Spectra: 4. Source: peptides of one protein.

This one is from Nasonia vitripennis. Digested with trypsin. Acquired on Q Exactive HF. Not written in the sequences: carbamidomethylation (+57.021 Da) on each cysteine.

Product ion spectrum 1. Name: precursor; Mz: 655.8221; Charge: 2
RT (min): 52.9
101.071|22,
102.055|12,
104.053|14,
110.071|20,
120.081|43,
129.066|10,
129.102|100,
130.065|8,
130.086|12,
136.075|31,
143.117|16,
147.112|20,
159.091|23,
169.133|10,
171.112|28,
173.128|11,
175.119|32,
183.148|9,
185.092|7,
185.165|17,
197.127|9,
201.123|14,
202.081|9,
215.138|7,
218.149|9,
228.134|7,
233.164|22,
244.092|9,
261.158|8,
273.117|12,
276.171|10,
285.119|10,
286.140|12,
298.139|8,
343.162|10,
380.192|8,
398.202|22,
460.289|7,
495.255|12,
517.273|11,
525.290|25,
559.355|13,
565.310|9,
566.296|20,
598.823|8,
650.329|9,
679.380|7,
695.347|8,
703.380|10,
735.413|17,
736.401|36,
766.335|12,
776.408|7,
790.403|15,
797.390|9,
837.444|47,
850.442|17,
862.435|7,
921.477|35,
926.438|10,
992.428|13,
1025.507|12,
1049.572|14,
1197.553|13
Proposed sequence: LGDGMTGIANYAK, high, 99%
Ions assigned:
y1-H2O: 129.102
y8: 837.444
y7: 736.401
Y immonium: 136.075
b2: 171.112
y1: 147.112
y5: 566.296
a2: 143.117
y2-NH3: 201.123
M immonium: 104.053
y12: 1197.553
y1-NH3: 130.086
b3: 286.140
y10: 1025.507
y4: 495.255
b4: 343.162
y2: 218.149
y6: 679.380
Looks chimeric with: IFKADGLGGLYR, charge 2, m/z 655.37; its peaks: y1 175.119, b2 261.158, b4 460.289, y5 565.310, y7 735.413, y8 850.442, y9 921.477, y10 1049.572

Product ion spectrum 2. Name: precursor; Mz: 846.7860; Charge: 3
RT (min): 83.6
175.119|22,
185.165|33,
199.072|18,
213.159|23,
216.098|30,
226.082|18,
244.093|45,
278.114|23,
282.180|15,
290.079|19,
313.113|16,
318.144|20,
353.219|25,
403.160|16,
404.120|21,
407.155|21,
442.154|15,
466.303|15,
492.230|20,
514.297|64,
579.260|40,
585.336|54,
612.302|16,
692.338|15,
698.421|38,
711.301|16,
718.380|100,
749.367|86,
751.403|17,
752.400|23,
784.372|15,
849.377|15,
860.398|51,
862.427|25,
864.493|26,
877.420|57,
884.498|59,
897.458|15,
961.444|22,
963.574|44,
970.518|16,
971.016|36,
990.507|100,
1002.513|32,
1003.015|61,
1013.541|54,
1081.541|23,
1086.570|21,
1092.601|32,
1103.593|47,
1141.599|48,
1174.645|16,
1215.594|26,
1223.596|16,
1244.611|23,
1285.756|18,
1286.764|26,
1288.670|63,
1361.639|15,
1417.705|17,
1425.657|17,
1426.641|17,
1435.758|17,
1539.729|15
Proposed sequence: LVAAATHSLVESANALIQGLSSEEK, high, 99%
Ions assigned:
y9: 990.507
b15(2+): 718.380
y7: 749.367
y12: 1288.670
y8: 877.420
y8-NH3: 860.398
y10: 1103.593
y5: 579.260
a2: 185.165
b11: 1092.601
b9: 864.493
b2: 213.159
y10-NH3: 1086.570
y4: 492.230
b15: 1435.758
b8: 751.403
y6: 692.338

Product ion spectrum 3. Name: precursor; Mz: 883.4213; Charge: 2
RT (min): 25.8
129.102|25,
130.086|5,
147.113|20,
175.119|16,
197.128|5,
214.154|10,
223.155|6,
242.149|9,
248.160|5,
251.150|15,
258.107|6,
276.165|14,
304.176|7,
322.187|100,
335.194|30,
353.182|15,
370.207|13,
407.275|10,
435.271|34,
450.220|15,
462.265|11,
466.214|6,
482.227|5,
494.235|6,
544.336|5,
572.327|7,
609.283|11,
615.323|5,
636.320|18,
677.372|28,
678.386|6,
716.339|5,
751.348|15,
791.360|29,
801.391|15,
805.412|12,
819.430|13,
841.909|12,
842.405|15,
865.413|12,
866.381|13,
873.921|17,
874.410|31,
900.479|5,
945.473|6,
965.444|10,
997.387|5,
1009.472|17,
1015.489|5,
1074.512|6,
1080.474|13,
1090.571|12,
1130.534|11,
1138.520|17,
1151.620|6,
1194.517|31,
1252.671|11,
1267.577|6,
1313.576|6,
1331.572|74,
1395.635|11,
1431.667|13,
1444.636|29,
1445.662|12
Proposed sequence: ALHIHNDVDDSVDSTK, high, 99%
Ions assigned:
b3: 322.187
y12: 1331.572
b4: 435.271
y11: 1194.517
prec-H2O(2+): 874.410
y3: 335.194
y13: 1444.636
y14(2+): 791.360
y1-H2O: 129.102
y1: 147.113
y6: 636.320
y4: 450.220
y7: 751.348
b7: 801.391
int. LH: 251.150
y8: 866.381
y10: 1080.474
b13: 1431.667
b11(2+): 609.283
b10: 1130.534
a4: 407.275
y9: 965.444
b3-H2O: 304.176
b5: 572.327
int. LH-CO: 223.155
y12-H2O: 1313.576
a5: 544.336
b8: 900.479
y2: 248.160
y1-NH3: 130.086
b13(2+): 716.339
b9: 1015.489

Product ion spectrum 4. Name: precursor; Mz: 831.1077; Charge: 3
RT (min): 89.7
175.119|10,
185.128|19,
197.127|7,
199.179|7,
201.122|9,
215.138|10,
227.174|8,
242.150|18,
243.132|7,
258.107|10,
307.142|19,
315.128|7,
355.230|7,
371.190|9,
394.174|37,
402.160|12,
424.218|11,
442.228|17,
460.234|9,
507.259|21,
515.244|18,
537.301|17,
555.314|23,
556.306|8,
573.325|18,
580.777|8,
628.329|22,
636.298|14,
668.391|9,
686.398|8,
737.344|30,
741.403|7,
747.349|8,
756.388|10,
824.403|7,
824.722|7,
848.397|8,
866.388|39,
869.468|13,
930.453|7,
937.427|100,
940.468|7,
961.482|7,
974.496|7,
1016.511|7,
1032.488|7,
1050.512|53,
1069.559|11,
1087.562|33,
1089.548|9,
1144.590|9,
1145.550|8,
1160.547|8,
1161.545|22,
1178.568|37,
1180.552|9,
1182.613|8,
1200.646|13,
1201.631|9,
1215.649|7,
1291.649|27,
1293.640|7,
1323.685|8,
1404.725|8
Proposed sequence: ALSSTIISGQEIIQIAETELSCK, high, 99%
Ions assigned:
y8: 937.427
y9: 1050.512
y7: 866.388
y10: 1178.568
y3: 394.174
b11: 1087.562
y6: 737.344
y11: 1291.649
b6-H2O: 555.314
y10-NH3: 1161.545
y4: 507.259
b2: 185.128
y2: 307.142
b6: 573.325
int. IQ: 242.150
b5-H2O: 442.228
y5: 636.298
b12: 1200.646
int. SGQE: 402.160
b11-H2O: 1069.559
int. QE: 258.107
int. TI: 215.138
y22-H2O(2+): 1201.631
b5: 460.234
b7-H2O: 668.391
int. LS: 201.122
int. QEI: 371.190
y12: 1404.725
y10-H2O(2+): 580.777
y10-H2O: 1160.547
int. II: 227.174
b12-H2O: 1182.613
b7: 686.398
int. EI: 243.132
int. II-CO: 199.179
int. GQE: 315.128
int. IIQ: 355.230
int. TI-H2O: 197.127
y9-H2O: 1032.488

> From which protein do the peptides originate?
Talin-1 (A0A7M7H5R8).